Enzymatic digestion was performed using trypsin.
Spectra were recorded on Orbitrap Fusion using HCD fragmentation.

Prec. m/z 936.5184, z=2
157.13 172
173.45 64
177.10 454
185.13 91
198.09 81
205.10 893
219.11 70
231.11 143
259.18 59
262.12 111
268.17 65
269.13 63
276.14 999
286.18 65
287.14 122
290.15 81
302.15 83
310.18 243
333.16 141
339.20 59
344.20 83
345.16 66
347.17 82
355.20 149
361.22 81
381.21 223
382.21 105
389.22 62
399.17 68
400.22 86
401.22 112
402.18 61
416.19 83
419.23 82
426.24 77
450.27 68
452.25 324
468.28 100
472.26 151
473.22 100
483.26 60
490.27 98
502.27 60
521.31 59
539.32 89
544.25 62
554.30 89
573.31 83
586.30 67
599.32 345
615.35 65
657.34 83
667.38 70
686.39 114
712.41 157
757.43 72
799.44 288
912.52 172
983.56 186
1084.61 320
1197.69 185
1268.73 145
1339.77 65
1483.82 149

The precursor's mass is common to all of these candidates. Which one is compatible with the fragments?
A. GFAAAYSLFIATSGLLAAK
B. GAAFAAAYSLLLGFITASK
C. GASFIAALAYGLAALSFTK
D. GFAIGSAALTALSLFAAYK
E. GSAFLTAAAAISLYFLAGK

Candidate D. In terms of matched b and y ions, the counts are 3 for A, 1 for B, 0 for C, 16 for D and 0 for E.

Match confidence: very strong
Marked peaks:
* 276.14 = b3
* 205.10 = b2
* 177.10 = a2
* 599.32 = y5
* 452.25 = y4
* 1084.61 = y10
* 799.44 = y7
* 310.18 = y2
* 381.21 = y3
* 983.56 = y9
* 1197.69 = y11
* 912.52 = y8
* 157.13 = internal AI-CO
* 712.41 = y6
* 1483.82 = y15
* 1268.73 = y12
* 287.14 = internal GSAA
* 185.13 = internal AI
* 657.34 = b8-H2O
* 419.23 = internal SLFA
* 361.22 = a4
* 290.15 = internal FAA
* 219.11 = internal FA
* 586.30 = b7-H2O
* 286.18 = internal ALT
* 1339.77 = y13
* 268.17 = internal ALT-H2O
* 389.22 = b4